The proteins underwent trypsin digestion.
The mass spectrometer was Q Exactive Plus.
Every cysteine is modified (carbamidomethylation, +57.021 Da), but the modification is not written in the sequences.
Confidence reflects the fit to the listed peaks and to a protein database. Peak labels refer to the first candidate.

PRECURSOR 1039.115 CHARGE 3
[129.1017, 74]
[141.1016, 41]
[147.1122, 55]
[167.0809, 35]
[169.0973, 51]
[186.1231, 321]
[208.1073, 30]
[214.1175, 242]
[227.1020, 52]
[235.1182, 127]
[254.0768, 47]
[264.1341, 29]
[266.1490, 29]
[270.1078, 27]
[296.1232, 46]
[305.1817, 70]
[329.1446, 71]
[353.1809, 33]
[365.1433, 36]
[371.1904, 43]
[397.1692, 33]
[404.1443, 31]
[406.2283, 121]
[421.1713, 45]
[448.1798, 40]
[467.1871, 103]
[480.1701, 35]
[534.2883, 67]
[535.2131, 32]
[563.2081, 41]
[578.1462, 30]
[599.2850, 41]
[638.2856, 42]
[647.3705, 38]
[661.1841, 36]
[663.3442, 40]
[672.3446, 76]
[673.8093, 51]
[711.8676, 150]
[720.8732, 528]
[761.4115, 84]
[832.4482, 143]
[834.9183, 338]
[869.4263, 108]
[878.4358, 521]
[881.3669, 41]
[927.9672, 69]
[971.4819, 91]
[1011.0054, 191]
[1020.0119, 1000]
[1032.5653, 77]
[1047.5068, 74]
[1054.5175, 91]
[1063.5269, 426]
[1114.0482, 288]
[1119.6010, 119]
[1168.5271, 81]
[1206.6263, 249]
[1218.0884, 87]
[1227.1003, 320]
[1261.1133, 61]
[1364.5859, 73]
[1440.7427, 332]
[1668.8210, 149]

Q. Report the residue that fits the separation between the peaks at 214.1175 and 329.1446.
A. The spacing of 115.0271 matches aspartate (D), whose residue mass is 115.0269.

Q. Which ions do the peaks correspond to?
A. y1-H2O 129.10; y1 147.11; a2 186.12; b2 214.12; int PE 227.10; int PH 235.12; y3 305.18; b3 329.14; int SPSV 371.19; y4 406.23; y5 534.29; int PSVSPM 599.29; y6 647.37; y13-H2O++ 663.34; y13++ 672.34; y14-H2O++ 711.87; y14++ 720.87; y7 761.41; y8 832.45; y16++ 834.92; y17-H2O++ 869.43; y17++ 878.44; y18++ 927.97; y19++ 971.48; y20-H2O++ 1011.01; y20++ 1020.01; y10 1032.57; y21-H2O++ 1054.52; y21++ 1063.53; y22++ 1114.05; y11 1119.60; y12 1206.63; y24-H2O++ 1218.09; y24++ 1227.10; y14 1440.74; y16 1668.82

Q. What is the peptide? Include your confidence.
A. {"NVDS[Phospho]S[Phospho]PETSPSVSPMPHSSSIANLQTASK": 0.95}

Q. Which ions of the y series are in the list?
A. y1, y3, y4, y5, y6, y7, y8, y10, y11, y12, y13, y14, y16, y17, y18, y19, y20, y21, y22 and y24.

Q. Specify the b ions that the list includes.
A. b2 and b3.

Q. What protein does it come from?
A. DmX-like protein 2 (DMXL2, Q8TDJ6), residues 941 to 969.